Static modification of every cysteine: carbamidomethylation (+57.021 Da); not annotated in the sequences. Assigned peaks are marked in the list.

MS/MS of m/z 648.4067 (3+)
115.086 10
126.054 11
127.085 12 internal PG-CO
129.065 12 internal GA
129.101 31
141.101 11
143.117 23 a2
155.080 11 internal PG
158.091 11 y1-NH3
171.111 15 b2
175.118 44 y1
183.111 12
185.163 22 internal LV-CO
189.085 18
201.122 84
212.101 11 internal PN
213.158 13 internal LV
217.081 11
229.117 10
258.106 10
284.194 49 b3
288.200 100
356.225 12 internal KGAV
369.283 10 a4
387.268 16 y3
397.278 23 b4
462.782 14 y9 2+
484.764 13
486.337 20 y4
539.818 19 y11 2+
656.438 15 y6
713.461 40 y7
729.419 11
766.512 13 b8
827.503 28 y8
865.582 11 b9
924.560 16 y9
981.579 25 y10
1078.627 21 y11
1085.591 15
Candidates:
1. GLLLIKGAVPGPNGGLVLVR | 99%
Calculated monoisotopic mass: 1942.2092 Da; Precursor mass error: -5.6 ppm; Matched intensity: 59%; Neutral mass: 1942.198 Da

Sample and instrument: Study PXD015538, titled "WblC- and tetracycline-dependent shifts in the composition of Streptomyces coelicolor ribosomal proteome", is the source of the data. Derived from Streptomyces coelicolor A3(2). Recorded for this sample: strain: A3(2); material: 70S ribosome fraction; genotype: wild type; treatment: untreated. Peptides were generated by digestion with trypsin. Fragmentation was carried out by HCD, with Q Exactive as the instrument.